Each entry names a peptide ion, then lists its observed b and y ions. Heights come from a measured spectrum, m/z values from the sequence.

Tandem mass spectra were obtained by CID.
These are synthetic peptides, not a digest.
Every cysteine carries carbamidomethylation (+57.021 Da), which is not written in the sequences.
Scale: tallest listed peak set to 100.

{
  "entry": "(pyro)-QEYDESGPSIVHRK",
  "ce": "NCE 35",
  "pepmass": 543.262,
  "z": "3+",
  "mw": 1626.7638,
  "peaks": [[241.082,4,"b2+"],[270.174,1,"y4++"],[404.145,6,"b3+"],[418.759,7,"y7++"],[440.273,2,"y3+"],[447.269,31,"y8++"],[490.785,100,"y9++"],[519.172,14,"b4+"],[555.307,31,"y10++"],[612.820,47,"y11++"],[648.215,6,"b5+"],[694.352,17,"y12++"],[735.247,3,"b6+"],[741.336,3,"b13++"]]
}

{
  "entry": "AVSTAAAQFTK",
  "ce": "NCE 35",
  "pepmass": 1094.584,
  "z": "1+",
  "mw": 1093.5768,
  "peaks": [[359.193,7,"b4+"],[395.229,18,"y3+"],[430.230,9,"b5+"],[501.267,20,"b6+"],[523.287,62,"y4+"],[572.304,33,"b7+"],[594.325,88,"y5+"],[665.362,73,"y6+"],[700.362,28,"b8+"],[736.399,49,"y7+"],[837.446,37,"y8+"],[847.431,49,"b9+"],[924.479,100,"y9+"],[948.479,18,"b10+"],[1023.547,5,"y10+"]]
}

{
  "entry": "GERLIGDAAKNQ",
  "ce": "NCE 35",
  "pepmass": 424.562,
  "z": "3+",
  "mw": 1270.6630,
  "peaks": [[147.076,5,"y1+"],[187.071,11,"b2+"],[195.111,1,"y3++"],[228.632,2,"b4++"],[230.629,7,"y4++"],[261.119,7,"y2+"],[266.148,32,"y5++"],[285.174,21,"b5++"],[313.685,7,"b6++"],[323.661,19,"y6++"],[343.172,21,"b3+"],[352.172,20,"y7++"],[371.198,61,"b7++"],[389.214,74,"y3+"],[406.717,96,"b8++"],[408.714,45,"y8++"],[442.235,14,"b9++"],[456.257,13,"b4+"],[460.251,100,"y4+"],[465.256,6,"y9++"],[506.283,12,"b10++"],[531.289,54,"y5+"],[543.307,24,"y10++"],[563.304,26,"b11++"],[569.341,47,"b5+"],[607.828,4,"y11++"],[626.362,19,"b6+"],[646.315,7,"y6+"],[703.337,23,"y7+"],[741.389,17,"b7+"],[812.426,4,"b8+"],[883.463,2,"b9+"]]
}

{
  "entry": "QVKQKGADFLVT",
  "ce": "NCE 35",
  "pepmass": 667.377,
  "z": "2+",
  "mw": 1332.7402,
  "peaks": [[219.134,10,"y2+"],[228.134,3,"b2+"],[479.286,27,"y4+"],[484.288,7,"b4+"],[501.772,3,"b9++"],[553.814,10,"y10++"],[558.314,23,"b10++"],[594.313,27,"y5+"],[603.348,17,"y11++"],[607.848,100,"b11++"],[612.383,7,"b5+"],[722.372,10,"y7+"],[740.441,7,"b7+"],[850.467,10,"y8+"],[855.468,20,"b8+"],[978.525,7,"y9+"],[1002.537,7,"b9+"],[1106.620,13,"y10+"],[1115.621,3,"b10+"]]
}

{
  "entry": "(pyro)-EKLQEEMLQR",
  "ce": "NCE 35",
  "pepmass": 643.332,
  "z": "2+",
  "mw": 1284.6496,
  "peaks": [[240.134,15,"b2+"],[303.178,19,"y2+"],[305.663,2,"b5++"],[338.676,2,"y5++"],[353.218,24,"b3+"],[370.185,5,"b6++"],[416.262,33,"y3+"],[435.705,7,"b7++"],[467.227,1,"y7++"],[481.277,16,"b4+"],[523.769,5,"y8++"],[547.302,53,"y4+"],[556.276,8,"b9++"],[587.816,3,"y9++"],[610.320,22,"b5+"],[676.345,70,"y5+"],[739.362,9,"b6+"],[805.387,100,"y6+"],[870.403,9,"b7+"],[933.446,51,"y7+"],[983.487,12,"b8+"],[1046.530,32,"y8+"],[1111.545,11,"b9+"]]
}

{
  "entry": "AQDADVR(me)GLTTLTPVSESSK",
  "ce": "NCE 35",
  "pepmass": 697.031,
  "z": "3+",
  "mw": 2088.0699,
  "peaks": [[200.103,2,"b2+"],[315.130,4,"b3+"],[321.177,2,"y3+"],[367.190,14,"y7++"],[386.167,2,"b4+"],[414.204,1,"b8++"],[417.714,7,"y8++"],[450.219,4,"y4+"],[470.746,8,"b9++"],[474.256,13,"y9++"],[501.194,5,"b5+"],[521.270,11,"b10++"],[524.780,2,"y10++"],[537.251,7,"y5+"],[571.794,25,"b11++"],[575.304,5,"y11++"],[600.262,2,"b6+"],[628.336,65,"b12++"],[631.846,4,"y12++"],[636.320,3,"y6+"],[678.859,44,"b13++"],[727.386,2,"b14++"],[733.373,100,"y7+"],[745.415,2,"y14++"],[770.379,2,"b7+"],[776.920,5,"b15++"],[794.949,7,"y15++"],[820.436,2,"b16++"],[827.401,2,"b8+"],[834.420,69,"y8+"],[852.462,10,"y16++"],[884.957,2,"b17++"],[887.981,10,"y17++"],[928.473,3,"b18++"],[940.485,8,"b9+"],[945.494,81,"y18++"],[947.504,13,"y9+"],[971.989,2,"b19++"],[1041.532,5,"b10+"],[1048.552,10,"y10+"],[1142.580,6,"b11+"],[1149.600,9,"y11+"],[1255.664,3,"b12+"],[1356.712,4,"b13+"]]
}

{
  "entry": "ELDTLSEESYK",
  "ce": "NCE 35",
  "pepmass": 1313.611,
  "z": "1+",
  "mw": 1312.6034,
  "peaks": [[397.208,5,"y3+"],[459.209,2,"b4+"],[526.251,24,"y4+"],[572.293,4,"b5+"],[655.293,17,"y5+"],[659.325,2,"b6+"],[742.325,49,"y6+"],[788.367,4,"b7+"],[855.409,18,"y7+"],[917.410,13,"b8+"],[956.457,100,"y8+"],[1004.442,11,"b9+"],[1071.484,30,"y9+"],[1167.505,7,"b10+"],[1184.568,17,"y10+"]]
}

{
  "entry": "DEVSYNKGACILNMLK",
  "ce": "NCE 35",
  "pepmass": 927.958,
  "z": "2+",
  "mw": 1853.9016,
  "peaks": [[344.145,6,"b3+"],[391.237,7,"y3+"],[431.177,4,"b4+"],[482.722,1,"b9++"],[505.280,15,"y4+"],[562.737,3,"b10++"],[574.320,6,"y10++"],[594.241,3,"b5+"],[618.364,16,"y5+"],[619.280,6,"b11++"],[631.341,7,"y11++"],[675.822,3,"b12++"],[708.284,6,"b6+"],[712.873,12,"y12++"],[731.448,9,"y6+"],[732.843,9,"b13++"],[756.389,45,"y13++"],[798.363,36,"b14++"],[805.923,71,"y14++"],[836.378,6,"b7+"],[854.905,6,"b15++"],[870.445,58,"y15++"],[891.479,36,"y7+"],[893.400,9,"b8+"],[962.516,15,"y8+"],[964.437,10,"b9+"],[1019.538,100,"y9+"],[1124.468,7,"b10+"],[1147.633,28,"y10+"],[1237.552,11,"b11+"],[1261.676,35,"y11+"],[1350.636,10,"b12+"],[1424.739,7,"y12+"],[1464.679,7,"b13+"],[1511.771,13,"y13+"],[1595.719,6,"b14+"],[1610.839,1,"y14+"],[1708.803,6,"b15+"]]
}

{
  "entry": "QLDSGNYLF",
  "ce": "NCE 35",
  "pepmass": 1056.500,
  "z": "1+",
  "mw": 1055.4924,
  "peaks": [[357.177,2,"b3+"],[613.298,5,"y5+"],[615.273,14,"b6+"],[700.330,9,"y6+"],[778.337,42,"b7+"],[815.357,12,"y7+"],[891.421,100,"b8+"]]
}

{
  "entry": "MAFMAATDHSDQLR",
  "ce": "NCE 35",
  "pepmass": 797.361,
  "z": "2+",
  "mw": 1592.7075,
  "peaks": [[288.203,7,"y2+"],[350.153,15,"b3+"],[416.262,2,"y3+"],[481.194,2,"b4+"],[486.231,1,"y8++"],[521.749,4,"y9++"],[531.289,5,"y4+"],[532.220,1,"b10++"],[552.231,3,"b5+"],[557.268,5,"y10++"],[618.321,14,"y5+"],[623.268,17,"b6+"],[653.763,1,"b12++"],[696.322,29,"y12++"],[710.305,2,"b13++"],[724.316,6,"b7+"],[731.841,100,"y13++"],[755.379,28,"y6+"],[839.343,3,"b8+"],[870.406,21,"y7+"],[971.454,35,"y8+"],[976.402,7,"b9+"],[1042.491,38,"y9+"],[1063.434,4,"b10+"],[1113.528,29,"y10+"],[1178.460,2,"b11+"],[1244.569,8,"y11+"],[1306.519,11,"b12+"],[1391.637,2,"y12+"],[1419.603,6,"b13+"],[1462.674,1,"y13+"]]
}

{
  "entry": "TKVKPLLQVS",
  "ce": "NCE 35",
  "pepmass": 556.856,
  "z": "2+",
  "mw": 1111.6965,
  "peaks": [[205.118,3,"y2+"],[230.150,12,"b2+"],[329.218,9,"b3+"],[333.177,2,"y3+"],[390.771,2,"b7++"],[446.261,12,"y4+"],[454.800,31,"b8++"],[457.313,12,"b4+"],[504.334,100,"b9++"],[506.332,3,"y9++"],[656.398,15,"y6+"],[667.450,5,"b6+"],[780.534,14,"b7+"],[784.493,9,"y7+"],[883.561,24,"y8+"],[908.593,19,"b8+"]]
}

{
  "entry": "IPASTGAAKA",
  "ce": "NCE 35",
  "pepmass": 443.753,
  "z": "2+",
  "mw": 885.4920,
  "peaks": [[211.144,6,"b2+"],[218.150,2,"y2+"],[282.181,2,"b3+"],[289.187,1,"y3+"],[369.213,4,"b4+"],[387.211,100,"y9++"],[399.229,18,"b9++"],[417.246,4,"y5+"],[470.261,1,"b5+"],[518.293,4,"y6+"],[527.282,1,"b6+"],[598.320,2,"b7+"],[605.325,8,"y7+"],[669.357,10,"b8+"],[676.362,23,"y8+"],[773.415,20,"y9+"],[797.452,2,"b9+"]]
}